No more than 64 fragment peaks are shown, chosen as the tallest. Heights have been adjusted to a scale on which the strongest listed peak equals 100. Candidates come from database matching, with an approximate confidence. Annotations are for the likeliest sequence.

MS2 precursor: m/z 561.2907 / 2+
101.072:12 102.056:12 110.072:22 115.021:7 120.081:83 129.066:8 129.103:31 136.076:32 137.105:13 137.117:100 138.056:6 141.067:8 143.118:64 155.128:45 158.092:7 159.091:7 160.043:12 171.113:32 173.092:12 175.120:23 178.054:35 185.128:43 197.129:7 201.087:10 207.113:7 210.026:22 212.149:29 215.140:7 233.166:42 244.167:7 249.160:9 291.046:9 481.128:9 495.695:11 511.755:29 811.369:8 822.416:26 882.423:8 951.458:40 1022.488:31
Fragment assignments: 137.117 y1-H2O | 143.118 a2 | 155.128 y1 | 951.458 y7 | 171.113 b2 | 1022.488 y8 | 212.149 y2 | 511.755 y8++ | 822.416 y6 | 102.056 immonium E | 159.091 immonium W
ID: VAEWR(+10)EEGK(+8)
Assignment confidence: almost certain
PTMs: a heavy SILAC label on R5 and a heavy SILAC label on K9; Calculated monoisotopic mass: 1120.5632 Da; Mass error: +3.3 ppm; Protein match: RuvB-like 2 (RUVBL2, Q9Y230)

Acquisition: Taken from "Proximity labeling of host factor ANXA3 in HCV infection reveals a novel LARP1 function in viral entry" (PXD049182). Proteins were subjected to digestion with trypsin. Mass spectrometer Q Exactive, fragmentation HCD.